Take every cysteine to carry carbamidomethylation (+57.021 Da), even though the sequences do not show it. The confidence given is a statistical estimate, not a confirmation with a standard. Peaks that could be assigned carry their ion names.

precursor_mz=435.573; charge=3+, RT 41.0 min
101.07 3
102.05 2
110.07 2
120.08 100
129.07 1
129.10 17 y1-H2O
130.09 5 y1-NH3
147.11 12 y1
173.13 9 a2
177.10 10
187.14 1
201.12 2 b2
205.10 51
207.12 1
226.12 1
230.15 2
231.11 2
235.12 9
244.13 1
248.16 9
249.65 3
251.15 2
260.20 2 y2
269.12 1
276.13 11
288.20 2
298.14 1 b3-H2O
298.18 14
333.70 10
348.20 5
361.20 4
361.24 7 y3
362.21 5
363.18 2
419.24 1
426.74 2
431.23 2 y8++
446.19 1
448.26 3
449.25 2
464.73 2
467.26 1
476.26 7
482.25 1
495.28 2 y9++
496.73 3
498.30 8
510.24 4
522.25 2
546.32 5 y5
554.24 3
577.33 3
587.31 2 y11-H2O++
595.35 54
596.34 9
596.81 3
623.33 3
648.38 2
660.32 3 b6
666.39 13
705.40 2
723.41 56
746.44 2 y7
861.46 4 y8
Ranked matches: {"LSDKDTVNATLK": 0.90}
Modifications: none | Elemental formula: C55H97N15O21 | Matched intensity: 14% | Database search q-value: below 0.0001 | Measured neutral mass: 1303.697 Da
Apparently also in the isolation window: FGAPHITK (2+, m/z 435.74): b2 205.10 | y2 248.16 | b3 276.13 | y4 498.30 | b5 510.24 | y5 595.35 | b6 623.33 | y6 666.39 | y7 723.41

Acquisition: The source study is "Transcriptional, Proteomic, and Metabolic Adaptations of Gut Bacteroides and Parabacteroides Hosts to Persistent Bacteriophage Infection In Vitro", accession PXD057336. The proteins underwent trypsin digestion. Instrument: Orbitrap Exploris 480, HCD.